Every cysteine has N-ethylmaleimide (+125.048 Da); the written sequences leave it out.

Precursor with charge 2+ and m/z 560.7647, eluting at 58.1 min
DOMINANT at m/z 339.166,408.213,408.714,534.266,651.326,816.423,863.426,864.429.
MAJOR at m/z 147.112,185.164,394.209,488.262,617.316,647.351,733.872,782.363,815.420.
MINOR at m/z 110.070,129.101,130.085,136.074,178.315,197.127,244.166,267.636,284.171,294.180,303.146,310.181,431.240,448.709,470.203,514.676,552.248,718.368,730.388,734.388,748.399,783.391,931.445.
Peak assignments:
y1 +K 147.112
y2 +H 284.171
y3 +F 431.240
y4 +G 488.262
y5 +Y 651.326
y6 +M 782.363
y7^2 +N 448.709
b3 +[-17.0265]-QLN 339.166
b4 +M 470.203
y1-H2O 129.101
y1-NH3 130.085
a2 197.127
prec-NH3^2 552.248
immonium H 110.070
immonium Y 136.074
Likeliest peptide: [-17.0265]-QLNMYGFHK
Reliability: 0.99
Modifications: cyclisation to pyroglutamate on the N-terminus
Elemental formula: C52H73N13O13S
Mass error: -2.1 ppm
Explained intensity: 39%
Bonds covered: 7 of 8
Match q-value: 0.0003
Precursor neutral mass: 1119.515 Da

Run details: Organisms in this study: Yarrowia lipolytica and Rhodotorula toruloides. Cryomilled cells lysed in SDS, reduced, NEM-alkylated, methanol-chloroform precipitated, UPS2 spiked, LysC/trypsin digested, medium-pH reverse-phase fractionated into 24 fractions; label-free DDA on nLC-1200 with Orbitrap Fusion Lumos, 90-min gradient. Recorded for this sample: strain: IFO0880; material: cells; method: label-free data-dependent acquisition, Orbitrap Fusion Lumos. The proteins underwent trypsin digestion. Method used for fragmentation: HCD.